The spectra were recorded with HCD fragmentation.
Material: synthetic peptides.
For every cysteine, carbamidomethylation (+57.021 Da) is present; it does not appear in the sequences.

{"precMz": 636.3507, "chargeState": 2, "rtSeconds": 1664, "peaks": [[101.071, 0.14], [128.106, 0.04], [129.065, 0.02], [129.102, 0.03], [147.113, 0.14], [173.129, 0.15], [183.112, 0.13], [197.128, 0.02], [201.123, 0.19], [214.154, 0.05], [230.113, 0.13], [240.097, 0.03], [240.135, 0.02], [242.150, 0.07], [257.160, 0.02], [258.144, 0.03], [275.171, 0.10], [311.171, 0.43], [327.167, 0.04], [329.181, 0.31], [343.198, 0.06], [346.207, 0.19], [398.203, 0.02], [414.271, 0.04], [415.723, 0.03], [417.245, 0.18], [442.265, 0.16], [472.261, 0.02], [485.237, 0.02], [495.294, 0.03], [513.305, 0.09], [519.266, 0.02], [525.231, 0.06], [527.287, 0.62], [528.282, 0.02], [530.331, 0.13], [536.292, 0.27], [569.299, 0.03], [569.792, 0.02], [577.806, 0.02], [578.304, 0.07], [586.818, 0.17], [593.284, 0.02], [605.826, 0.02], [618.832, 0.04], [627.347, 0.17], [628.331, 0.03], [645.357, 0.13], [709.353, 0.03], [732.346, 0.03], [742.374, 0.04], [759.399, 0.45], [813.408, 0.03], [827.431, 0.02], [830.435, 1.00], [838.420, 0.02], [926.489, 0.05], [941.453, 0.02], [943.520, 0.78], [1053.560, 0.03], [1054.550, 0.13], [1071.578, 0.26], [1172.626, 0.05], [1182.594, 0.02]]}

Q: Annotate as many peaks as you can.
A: 830.435 = y8 | 943.520 = y9 | 527.287 = y10-H2O^2 | 759.399 = y7 | 311.171 = b3-H2O | 329.181 = b3 | 536.292 = y10^2 | 1071.578 = y10 | 201.123 = b2 | 346.207 = y3 | 417.245 = y4 | 586.818 = y11^2 | 627.347 = b6 | 442.265 = b4 | 173.129 = a2 | 147.113 = y1 | 101.071 = imm(Q) | 645.357 = y6 | 230.113 = internal TQ | 183.112 = b2-H2O | 530.331 = y5 | 1054.550 = y10-NH3 | 275.171 = y2 | 513.305 = b5 | 242.150 = internal QL | 578.304 = y11-NH3^2 | 343.198 = internal TQL | 926.489 = b9 | 1172.626 = y11 | 214.154 = internal QL-CO | 414.271 = a4 | 742.374 = b7 | 1053.560 = y10-H2O | 129.102 = y1-H2O | 258.144 = y2-NH3 | 415.723 = y8^2 | 628.331 = y6-NH3 | 495.294 = b5-H2O | 813.408 = y8-NH3 | 577.806 = y11-H2O^2 | 257.160 = y2-H2O | 472.261 = y9^2

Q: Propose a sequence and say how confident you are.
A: VTQLANDLAAQK [almost certain]

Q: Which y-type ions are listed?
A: y1, y2, y3, y4, y5, y6, y7, y8, y9, y10 and y11.

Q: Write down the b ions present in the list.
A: b2, b3, b4, b5, b6, b7 and b9.

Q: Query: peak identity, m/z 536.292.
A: The peak at m/z 536.292 is y10^2: the last 10 residues (QLANDLAAQK), charge 2+.